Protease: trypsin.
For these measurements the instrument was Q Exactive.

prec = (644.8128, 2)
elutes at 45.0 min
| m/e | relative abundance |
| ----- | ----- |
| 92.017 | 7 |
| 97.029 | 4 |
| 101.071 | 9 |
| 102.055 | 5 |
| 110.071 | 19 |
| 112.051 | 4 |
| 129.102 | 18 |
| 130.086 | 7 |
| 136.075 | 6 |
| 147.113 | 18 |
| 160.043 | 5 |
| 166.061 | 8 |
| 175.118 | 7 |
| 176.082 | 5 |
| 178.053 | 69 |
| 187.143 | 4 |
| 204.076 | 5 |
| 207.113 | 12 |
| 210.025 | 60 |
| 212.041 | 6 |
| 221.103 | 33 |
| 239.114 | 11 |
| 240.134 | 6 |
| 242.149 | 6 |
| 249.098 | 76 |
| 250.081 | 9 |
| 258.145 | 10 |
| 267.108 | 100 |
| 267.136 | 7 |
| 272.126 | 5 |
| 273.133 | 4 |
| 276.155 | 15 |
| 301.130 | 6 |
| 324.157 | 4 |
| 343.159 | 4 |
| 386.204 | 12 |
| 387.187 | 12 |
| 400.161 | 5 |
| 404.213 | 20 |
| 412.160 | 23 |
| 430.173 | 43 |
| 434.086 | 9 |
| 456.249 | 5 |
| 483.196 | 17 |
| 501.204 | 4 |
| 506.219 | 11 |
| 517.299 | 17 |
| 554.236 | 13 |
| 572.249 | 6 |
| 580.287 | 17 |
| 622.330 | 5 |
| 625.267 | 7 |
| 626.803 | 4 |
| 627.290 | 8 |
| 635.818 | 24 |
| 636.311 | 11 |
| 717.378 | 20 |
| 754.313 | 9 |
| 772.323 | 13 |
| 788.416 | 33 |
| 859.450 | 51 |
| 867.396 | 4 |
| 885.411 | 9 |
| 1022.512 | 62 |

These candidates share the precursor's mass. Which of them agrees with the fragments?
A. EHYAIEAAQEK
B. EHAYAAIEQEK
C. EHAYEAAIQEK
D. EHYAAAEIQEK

Pick D, EHYAAAEIQEK.

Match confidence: 99%
What each peak is:
* 147.11 = y_1+
* 276.16 = y_2+
* 404.21 = y_3+
* 517.30 = y_4+
* 717.38 = y_6+
* 788.42 = y_7+
* 859.45 = y_8+
* 1022.51 = y_9+
* 580.29 = y_10++
* 267.11 = b_2+
* 430.17 = b_3+
* 501.20 = b_4+
* 572.25 = b_5+
* 772.32 = b_7+
* 885.41 = b_8+
* 129.10 = y_1-H2O+
* 130.09 = y_1-NH3+
* 258.15 = y_2-H2O+
* 386.20 = y_3-H2O+
* 387.19 = y_3-NH3+
* 249.10 = b_2-H2O+
* 412.16 = b_3-H2O+
* 483.20 = b_4-H2O+
* 554.24 = b_5-H2O+
* 625.27 = b_6-H2O+
* 754.31 = b_7-H2O+
* 867.40 = b_8-H2O+
* 102.06 = a_1+
* 239.11 = a_2+
* 242.15 = internal IQ
* 272.13 = internal AAE
* 273.13 = internal HY-CO
* 301.13 = internal HY
* 343.16 = internal AAAE
* 101.07 = immonium Q
* 110.07 = immonium H
* 136.08 = immonium Y